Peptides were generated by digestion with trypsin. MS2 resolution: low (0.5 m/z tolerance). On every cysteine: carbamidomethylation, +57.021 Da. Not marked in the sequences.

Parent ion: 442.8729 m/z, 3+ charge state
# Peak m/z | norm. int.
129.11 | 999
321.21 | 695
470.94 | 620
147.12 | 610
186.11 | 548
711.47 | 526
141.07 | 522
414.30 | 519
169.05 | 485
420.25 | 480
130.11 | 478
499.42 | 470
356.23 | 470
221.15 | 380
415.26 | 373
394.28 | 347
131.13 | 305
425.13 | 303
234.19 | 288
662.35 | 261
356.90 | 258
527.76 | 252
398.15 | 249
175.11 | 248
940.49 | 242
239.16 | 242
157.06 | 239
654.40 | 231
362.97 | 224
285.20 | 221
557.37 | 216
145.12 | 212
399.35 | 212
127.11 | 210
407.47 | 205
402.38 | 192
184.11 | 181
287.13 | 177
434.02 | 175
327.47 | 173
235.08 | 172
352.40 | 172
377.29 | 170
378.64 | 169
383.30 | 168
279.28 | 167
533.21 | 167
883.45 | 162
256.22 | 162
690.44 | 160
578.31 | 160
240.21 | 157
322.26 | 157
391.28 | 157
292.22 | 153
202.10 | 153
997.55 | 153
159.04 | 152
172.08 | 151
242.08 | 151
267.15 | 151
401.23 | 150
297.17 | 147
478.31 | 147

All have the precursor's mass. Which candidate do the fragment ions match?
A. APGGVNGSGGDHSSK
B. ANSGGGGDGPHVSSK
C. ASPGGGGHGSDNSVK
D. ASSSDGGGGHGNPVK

Candidate B. For the b and y ions, the match counts are 5 for A, 17 for B, 4 for C and 5 for D.

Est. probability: 99%
Assignments: y1-H2O = 129.11, y1 = 147.12, b2-NH3 = 169.05, b2 = 186.11, y2 = 234.19, b7-H2O²⁺ = 242.08, y5²⁺ = 279.28, y3 = 321.21, y7²⁺ = 356.23, y4 = 420.25, y10²⁺ = 470.94, y11²⁺ = 499.42, y12²⁺ = 527.76, y5 = 557.37, y6 = 654.40, y7 = 711.47, y9 = 883.45, y10 = 940.49, y11 = 997.55